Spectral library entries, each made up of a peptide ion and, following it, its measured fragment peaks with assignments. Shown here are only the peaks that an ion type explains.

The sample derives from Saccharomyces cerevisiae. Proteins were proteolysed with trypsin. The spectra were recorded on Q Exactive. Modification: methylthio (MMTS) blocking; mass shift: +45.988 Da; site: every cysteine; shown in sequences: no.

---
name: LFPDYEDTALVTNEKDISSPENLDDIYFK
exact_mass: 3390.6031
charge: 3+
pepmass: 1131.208
peak_list:
  - [233.164, 100, "a2"]
  - [1253.605, 72, "y10"]
  - [1427.670, 62, "y12"]
  - [620.218, 47, "int PDYED"]
  - [473.244, 44, "b4"]
  - [1340.638, 39, "y11"]
  - [376.150, 37, "int PDY"]
  - [505.193, 37, "int PDYE"]
  - [570.327, 36, "y4"]
  - [1566.748, 35, "y27++ M+1"]
  - [1655.784, 34, "y14"]
  - [457.244, 34, "y3"]
  - [294.181, 32, "y2"]
  - [261.160, 29, "b2"]
  - [1540.755, 28, "y13"]
  - [800.383, 26, "y6"]
  - [1064.505, 26, "y18++"]
  - [1566.241, 12, "y27++"]
  - [2128.014, 11, "y18"]
  - [1314.127, 11, "y23++"]
  - [685.349, 9, "y5"]
  - [721.269, 8, "int PDYEDT"]
Confidence: confident, 99%

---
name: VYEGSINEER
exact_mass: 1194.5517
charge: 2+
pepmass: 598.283
peak_list:
  - [136.075, 100, "imm. Y"]
  - [235.143, 74, "a2"]
  - [933.424, 74, "y8"]
  - [804.383, 52, "y7"]
  - [175.119, 37, "y1"]
  - [86.097, 31, "imm. L/I"]
  - [263.138, 20, "b2"]
  - [915.406, 16, "y8-H2O"]
  - [547.242, 14, "y4"]
  - [1096.469, 14, "y9"]
  - [643.312, 8, "y5-NH3"]
  - [158.092, 6, "y1-NH3"]
  - [112.087, 5, "imm. R-NH3"]
  - [102.055, 4, "imm. E"]
Confidence: confident, 99%

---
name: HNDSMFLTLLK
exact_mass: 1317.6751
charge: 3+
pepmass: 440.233
peak_list:
  - [120.081, 100, "imm. F"]
  - [104.053, 45, "imm. M"]
  - [110.071, 38, "imm. H"]
  - [129.102, 30, "y1-H2O"]
  - [454.166, 27, "b4"]
  - [147.112, 26, "y1"]
  - [260.197, 23, "y2"]
  - [474.327, 23, "y4"]
  - [187.144, 12, "y3++"]
  - [734.478, 11, "y6"]
  - [732.270, 11, "b6"]
  - [215.139, 10, "int LT"]
  - [436.155, 10, "b4-H2O"]
  - [587.412, 8, "y5"]
  - [367.137, 8, "b3"]
  - [585.210, 7, "b5"]
  - [130.086, 6, "y1-NH3"]
Confidence: confident, 99%

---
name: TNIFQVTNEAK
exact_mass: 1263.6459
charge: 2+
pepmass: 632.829
peak_list:
  - [216.097, 100, "b2"]
  - [129.102, 57, "y1-H2O"]
  - [936.475, 39, "y8"]
  - [120.080, 26, "imm. F"]
  - [661.346, 25, "y6"]
  - [147.112, 21, "y1"]
  - [329.180, 21, "b3"]
  - [562.276, 20, "y5"]
  - [789.407, 20, "y7"]
  - [130.086, 17, "y1-NH3"]
  - [244.092, 15, "int NE"]
  - [201.122, 14, "y2-NH3"]
  - [218.149, 8, "y2"]
  - [200.138, 8, "y2-H2O"]
  - [772.380, 7, "y7-NH3"]
  - [101.071, 7, "imm. Q"]
  - [1049.558, 7, "y9"]
  - [315.128, 7, "int NEA"]
  - [461.235, 6, "y4"]
  - [375.201, 5, "int NIF"]
  - [198.086, 5, "b2-H2O"]
  - [102.055, 5, "imm. E"]
Confidence: confident, 99%

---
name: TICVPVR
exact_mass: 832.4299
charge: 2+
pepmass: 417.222
peak_list:
  - [187.143, 100, "a2"]
  - [619.303, 61, "y5"]
  - [86.097, 40, "imm. L/I"]
  - [72.081, 23, "imm. V"]
  - [175.118, 17, "y1"]
  - [215.138, 15, "b2"]
  - [371.239, 13, "y3"]
  - [354.213, 12, "y3-NH3"]
  - [74.061, 8, "a1"]
  - [470.307, 7, "y4"]
  - [70.066, 5, "imm. P"]
  - [197.128, 4, "b2-H2O"]
  - [296.196, 1, "int VPV"]
Confidence: fairly confident, 95%

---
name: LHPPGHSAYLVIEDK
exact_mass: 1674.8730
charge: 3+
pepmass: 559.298
peak_list:
  - [251.149, 100, "b2"]
  - [129.102, 92, "y1-H2O"]
  - [147.112, 46, "y1"]
  - [136.076, 42, "imm. Y"]
  - [223.155, 38, "a2"]
  - [130.086, 28, "y1-NH3"]
  - [713.874, 26, "y13++ M+1"]
  - [262.140, 26, "y2"]
  - [713.372, 23, "y13++"]
  - [373.171, 22, "y3-H2O"]
  - [504.268, 18, "y4"]
  - [603.334, 9, "y5"]
  - [389.193, 7, "int HPPG"]
  - [391.183, 6, "y3"]
Confidence: confident, 99%